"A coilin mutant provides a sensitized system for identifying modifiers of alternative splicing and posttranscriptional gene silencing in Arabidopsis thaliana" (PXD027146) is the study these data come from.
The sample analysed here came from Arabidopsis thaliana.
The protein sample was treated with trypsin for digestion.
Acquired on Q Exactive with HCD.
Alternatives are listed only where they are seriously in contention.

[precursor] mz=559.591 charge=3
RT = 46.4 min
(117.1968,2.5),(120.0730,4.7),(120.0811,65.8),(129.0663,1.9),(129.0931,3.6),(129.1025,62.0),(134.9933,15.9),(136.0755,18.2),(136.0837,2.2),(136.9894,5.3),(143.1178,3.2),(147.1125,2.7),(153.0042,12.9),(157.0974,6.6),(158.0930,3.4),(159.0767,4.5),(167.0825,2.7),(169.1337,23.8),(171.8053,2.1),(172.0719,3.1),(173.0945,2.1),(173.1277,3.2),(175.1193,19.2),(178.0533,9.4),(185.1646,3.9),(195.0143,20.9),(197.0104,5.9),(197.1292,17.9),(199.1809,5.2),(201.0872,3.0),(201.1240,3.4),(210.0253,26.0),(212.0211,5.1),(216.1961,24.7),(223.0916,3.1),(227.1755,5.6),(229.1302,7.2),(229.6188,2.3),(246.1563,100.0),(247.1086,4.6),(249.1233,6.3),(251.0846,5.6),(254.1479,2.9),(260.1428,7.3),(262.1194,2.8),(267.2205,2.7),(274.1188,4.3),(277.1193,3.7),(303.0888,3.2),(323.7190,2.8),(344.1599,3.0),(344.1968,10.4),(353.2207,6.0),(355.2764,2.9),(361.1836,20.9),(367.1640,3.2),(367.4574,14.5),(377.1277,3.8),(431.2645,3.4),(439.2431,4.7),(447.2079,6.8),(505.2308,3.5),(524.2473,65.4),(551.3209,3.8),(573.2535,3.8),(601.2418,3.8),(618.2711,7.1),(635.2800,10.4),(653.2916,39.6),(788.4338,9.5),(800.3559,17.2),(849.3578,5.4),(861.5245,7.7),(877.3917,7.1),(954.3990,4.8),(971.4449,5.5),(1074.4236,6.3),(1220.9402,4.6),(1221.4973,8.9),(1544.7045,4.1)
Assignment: MKPVFCGNFEYDAR
Match confidence: 0.98
Other possibilities: nothing close
PTMs: none | Formula: C75H109N19O21S2 | Calculated monoisotopic mass: 1675.7487 Da | Matched intensity: 57% | Cleavages seen: 9 of 13 | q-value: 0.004 | Observed mass: 1675.751 Da | Residues the ladder does not order: M1-K2, P3-V4, C6-N8
Ion assignments: imm. F (120.0811); imm. Y (136.0755); y1-NH3 (158.0930); int PV-CO (169.1337); int GN (172.0719); y1 (175.1193); int PV (197.1292); int FC-CO (223.0916); y2-NH3 (229.1302); y2 (246.1563); int FE-CO (249.1233); int FC (251.0846); b2 (260.1428); int NF (262.1194); int FE (277.1193); y3-NH3 (344.1599); int PVF (344.1968); y3 (361.1836); b4-NH3 (439.2431); int PVFC (447.2079); y4 (524.2473); int PVFCGN (618.2711); y5-H2O (635.2800); y5 (653.2916); y6 (800.3559); y8-NH3 (954.3990); y9 (1074.4236); y10 (1221.4973)